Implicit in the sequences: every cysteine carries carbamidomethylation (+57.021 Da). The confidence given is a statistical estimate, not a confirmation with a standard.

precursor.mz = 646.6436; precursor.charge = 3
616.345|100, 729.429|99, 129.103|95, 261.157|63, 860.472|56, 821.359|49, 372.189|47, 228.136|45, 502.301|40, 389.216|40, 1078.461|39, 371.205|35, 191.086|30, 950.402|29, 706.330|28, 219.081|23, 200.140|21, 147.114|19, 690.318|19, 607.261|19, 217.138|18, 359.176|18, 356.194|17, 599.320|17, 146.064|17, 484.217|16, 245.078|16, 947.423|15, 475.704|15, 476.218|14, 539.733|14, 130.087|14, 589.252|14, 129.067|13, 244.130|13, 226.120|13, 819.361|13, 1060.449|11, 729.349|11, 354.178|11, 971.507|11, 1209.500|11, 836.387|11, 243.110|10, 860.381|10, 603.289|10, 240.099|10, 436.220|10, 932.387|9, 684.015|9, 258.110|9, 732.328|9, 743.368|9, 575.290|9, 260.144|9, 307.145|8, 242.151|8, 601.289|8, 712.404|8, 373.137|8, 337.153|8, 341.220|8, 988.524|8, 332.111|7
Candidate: MSMKEVDEQMLNIQNK (very high)
Modified residues: none
Error: +1.7 ppm
Cleavages seen: 12 of 15
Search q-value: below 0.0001
Neutral mass: 1936.909 Da
Residues whose order the peaks leave open: M1-S2, M3-E5
Fragment ions: y1-H2O 129.10; y1-NH3 130.09; y1 147.11; a2 191.09; int LN-CO 200.14; b2 219.08; int LN 228.14; int EQ-H2O 240.10; int IQ 242.15; int QN 243.11; y2-NH3 244.13; int DE 245.08; int EQ 258.11; int MK 260.14; y2 261.16; b3-H2O 332.11; int LNI 341.22; int NIQ 356.19; int MLN 359.18; y3-H2O 371.21; y3-NH3 372.19; int DEQ 373.14; y3 389.22; b8++ 475.70; int SMKE 476.22; y4 502.30; b9++ 539.73; b5-H2O 589.25; y5-NH3 599.32; b5 607.26; y5 616.35; b6 706.33; y6-NH3 712.40; y6 729.43; b7 821.36; y7 860.47; b8-H2O 932.39; b8 950.40; y8-NH3 971.51; y8 988.52; b9-H2O 1060.45; b9 1078.46; b10 1209.50

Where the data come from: The sample material stems from Trichoplusia ni. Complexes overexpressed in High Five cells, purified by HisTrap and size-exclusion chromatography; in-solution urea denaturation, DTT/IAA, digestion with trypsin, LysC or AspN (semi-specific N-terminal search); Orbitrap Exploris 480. Experimental condition: strain: High Five cells; material: purified recombinant human UBR4/KCMF1/CALM1 complex with copurified insect proteins; extract: HisTrap affinity and size-exclusion purification. The sample was digested using trypsin. Which instrument and fragmentation? Orbitrap Exploris 480 and HCD.